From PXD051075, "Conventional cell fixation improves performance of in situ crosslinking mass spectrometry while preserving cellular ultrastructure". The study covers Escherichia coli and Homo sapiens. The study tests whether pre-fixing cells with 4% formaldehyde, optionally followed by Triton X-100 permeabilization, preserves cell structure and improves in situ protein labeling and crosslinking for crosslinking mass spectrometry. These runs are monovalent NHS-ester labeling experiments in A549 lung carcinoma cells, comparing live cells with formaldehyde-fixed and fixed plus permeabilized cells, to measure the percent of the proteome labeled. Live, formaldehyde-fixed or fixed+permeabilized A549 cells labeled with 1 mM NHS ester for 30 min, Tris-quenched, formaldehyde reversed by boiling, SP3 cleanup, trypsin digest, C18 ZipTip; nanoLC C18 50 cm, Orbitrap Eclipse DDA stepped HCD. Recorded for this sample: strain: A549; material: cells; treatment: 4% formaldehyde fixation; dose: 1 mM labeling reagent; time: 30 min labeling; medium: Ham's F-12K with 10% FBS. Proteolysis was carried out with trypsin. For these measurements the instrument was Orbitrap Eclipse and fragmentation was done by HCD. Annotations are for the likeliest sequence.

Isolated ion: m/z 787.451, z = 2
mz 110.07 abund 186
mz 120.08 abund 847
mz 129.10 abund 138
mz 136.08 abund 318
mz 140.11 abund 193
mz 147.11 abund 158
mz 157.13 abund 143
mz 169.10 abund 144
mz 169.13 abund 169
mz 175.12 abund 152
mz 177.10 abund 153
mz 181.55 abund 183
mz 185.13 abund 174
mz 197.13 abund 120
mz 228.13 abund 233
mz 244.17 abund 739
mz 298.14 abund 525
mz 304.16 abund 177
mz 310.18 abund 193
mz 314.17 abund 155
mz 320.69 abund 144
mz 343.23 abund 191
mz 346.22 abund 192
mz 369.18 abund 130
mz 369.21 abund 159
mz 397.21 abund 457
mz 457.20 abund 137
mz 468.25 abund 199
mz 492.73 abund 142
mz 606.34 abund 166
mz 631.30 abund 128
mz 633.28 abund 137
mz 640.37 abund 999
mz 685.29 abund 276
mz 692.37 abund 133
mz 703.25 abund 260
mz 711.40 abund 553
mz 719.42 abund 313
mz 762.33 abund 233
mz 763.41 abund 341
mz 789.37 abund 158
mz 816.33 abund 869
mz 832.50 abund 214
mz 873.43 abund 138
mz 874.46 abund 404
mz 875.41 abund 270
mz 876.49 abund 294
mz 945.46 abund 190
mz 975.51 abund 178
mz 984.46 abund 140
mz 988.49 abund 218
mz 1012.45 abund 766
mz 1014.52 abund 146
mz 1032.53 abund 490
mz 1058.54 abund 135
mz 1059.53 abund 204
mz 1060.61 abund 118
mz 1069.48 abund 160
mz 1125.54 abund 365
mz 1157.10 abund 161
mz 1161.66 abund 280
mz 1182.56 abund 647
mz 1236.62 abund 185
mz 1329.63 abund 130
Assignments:
y1 +R: 175.12
y6: 692.37
y7 +A: 763.41
y8 +L: 876.49
y9 +K[Propionyl]: 1060.61
y10 +T: 1161.66
b2 +AL: 185.13
b3 +E: 314.17
a2: 157.13
imm(F): 120.08
Top candidate: ALEVTK[Propionyl]LAIEAGFR, more likely than not, 75%